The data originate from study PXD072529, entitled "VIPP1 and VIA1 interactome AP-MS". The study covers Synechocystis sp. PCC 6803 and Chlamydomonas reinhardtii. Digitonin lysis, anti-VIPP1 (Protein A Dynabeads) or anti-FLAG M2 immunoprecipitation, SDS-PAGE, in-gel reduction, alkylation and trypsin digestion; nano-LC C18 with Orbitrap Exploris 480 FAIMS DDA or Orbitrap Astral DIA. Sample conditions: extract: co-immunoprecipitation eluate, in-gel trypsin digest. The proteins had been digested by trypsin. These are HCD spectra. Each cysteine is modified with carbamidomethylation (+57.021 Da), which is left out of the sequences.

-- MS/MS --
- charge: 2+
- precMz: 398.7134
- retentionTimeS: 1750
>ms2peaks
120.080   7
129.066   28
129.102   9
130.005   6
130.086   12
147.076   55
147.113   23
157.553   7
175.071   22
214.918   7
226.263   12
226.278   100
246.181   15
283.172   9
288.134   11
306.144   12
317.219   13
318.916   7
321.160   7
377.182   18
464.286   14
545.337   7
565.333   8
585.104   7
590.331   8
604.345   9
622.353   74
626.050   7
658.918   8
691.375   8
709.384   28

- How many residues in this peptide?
  8 residues long.

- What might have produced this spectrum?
  1) SSGTFAVK 99%

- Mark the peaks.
  120.080  immonium F
129.102  y1-18
130.086  y1-17
147.076  a2
147.113  y1
175.071  b2
246.181  y2
283.172  y5(2+)
288.134  internal GTF-18
306.144  internal GTF
317.219  y3
377.182  internal GTFA
464.286  y4
565.333  y5
604.345  y6-18
622.353  y6
691.375  y7-18
709.384  y7

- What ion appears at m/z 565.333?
  The ion y5 gives the peak at m/z 565.333; it corresponds to the last 5 residues (TFAVK), charge 1+.